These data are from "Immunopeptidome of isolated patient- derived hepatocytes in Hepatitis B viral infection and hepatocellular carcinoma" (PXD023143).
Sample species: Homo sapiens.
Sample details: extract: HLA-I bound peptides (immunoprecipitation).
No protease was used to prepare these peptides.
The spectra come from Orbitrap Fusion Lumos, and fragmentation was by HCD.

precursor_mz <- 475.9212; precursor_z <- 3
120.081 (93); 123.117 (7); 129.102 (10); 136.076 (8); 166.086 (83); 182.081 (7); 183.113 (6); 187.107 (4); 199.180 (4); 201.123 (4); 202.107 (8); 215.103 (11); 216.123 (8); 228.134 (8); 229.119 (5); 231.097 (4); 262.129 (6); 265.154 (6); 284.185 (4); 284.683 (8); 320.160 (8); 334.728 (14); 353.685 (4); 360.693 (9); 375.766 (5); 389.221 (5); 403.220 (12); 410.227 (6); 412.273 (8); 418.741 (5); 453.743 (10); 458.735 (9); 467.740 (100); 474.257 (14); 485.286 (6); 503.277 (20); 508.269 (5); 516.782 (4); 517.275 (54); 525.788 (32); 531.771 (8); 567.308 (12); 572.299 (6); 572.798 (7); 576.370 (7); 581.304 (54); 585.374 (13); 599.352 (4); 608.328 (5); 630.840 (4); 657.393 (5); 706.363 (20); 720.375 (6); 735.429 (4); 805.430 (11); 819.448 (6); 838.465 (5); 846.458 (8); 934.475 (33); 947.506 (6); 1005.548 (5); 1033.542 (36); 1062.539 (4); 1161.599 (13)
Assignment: VDTPRHVEVQVF
P(correct): 99%
PTMs: none
Theoretical neutral mass: 1424.7412 Da
Precursor mass error: +0.4 ppm
Explained intensity: 65%
Bond coverage: 7 of 11
Protein match: Methylcrotonoyl-CoA carboxylase subunit alpha, mitochondrial (MCCC1, Q96RQ3)
Residues: 250-261
Organism: Homo sapiens
Precursor neutral mass: 1424.742 Da
Order taken from the database: V1-D2, T3-H6
Assignments: immonium F = 120.081, y1 = 166.086, a2 = 187.107, int(VE-CO) = 201.123, b2 = 215.103, int(VQ) = 228.134, int(VE) = 229.119, y2 = 265.154, b6^2 = 353.685, b7^2 = 403.220, b8-H2O^2 = 458.735, b8^2 = 467.740, b9-H2O^2 = 508.269, b9^2 = 517.275, b10-H2O^2 = 572.299, b10-H2O^2+i = 572.798, b10^2 = 581.304, b11^2 = 630.840, b6 = 706.363, b7 = 805.430, b8 = 934.475, a9 = 1005.548, b9 = 1033.542, b10 = 1161.599